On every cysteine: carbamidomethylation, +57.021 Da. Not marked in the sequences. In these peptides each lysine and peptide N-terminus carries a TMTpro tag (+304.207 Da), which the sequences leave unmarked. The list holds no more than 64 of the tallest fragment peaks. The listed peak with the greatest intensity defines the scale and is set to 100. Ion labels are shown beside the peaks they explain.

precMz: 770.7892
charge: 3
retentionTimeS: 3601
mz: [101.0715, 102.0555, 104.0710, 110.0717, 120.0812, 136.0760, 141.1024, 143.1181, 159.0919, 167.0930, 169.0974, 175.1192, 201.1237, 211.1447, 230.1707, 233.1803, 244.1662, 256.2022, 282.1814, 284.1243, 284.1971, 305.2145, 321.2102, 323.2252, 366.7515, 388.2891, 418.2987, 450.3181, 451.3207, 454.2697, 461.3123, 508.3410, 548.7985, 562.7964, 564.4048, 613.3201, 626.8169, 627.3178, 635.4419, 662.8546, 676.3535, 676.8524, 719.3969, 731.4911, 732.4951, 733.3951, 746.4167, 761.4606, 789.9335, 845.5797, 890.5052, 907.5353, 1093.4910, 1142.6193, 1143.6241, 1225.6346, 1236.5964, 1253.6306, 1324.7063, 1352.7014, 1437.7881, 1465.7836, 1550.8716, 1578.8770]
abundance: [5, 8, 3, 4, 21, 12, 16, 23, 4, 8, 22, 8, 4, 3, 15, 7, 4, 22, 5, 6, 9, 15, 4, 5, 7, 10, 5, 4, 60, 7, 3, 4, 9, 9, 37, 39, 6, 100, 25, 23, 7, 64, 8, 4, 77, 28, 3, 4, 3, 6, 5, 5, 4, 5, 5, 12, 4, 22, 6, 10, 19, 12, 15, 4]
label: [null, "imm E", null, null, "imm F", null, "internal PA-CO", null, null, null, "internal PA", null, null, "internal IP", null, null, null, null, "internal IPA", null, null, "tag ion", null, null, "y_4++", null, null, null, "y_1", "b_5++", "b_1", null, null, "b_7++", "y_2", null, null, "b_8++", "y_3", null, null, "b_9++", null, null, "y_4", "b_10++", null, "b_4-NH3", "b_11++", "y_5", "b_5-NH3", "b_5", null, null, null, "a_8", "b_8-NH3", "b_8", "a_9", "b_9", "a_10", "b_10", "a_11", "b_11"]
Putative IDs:
* RFGLEGCEVLIPALK: secure, 99%
Mods: only the fixed ones; Monoisotopic mass: 2309.3427 Da; Backbone bonds with an ion: 10 of 14; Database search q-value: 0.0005; Residues whose order the peaks leave open: F2-E5, G6-C7

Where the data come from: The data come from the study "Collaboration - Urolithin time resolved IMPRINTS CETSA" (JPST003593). Sample from Homo sapiens. Sample details: strain: HEK293; material: cells; fraction: 18. For digestion, trypsin was used. These are HCD spectra acquired on Q Exactive.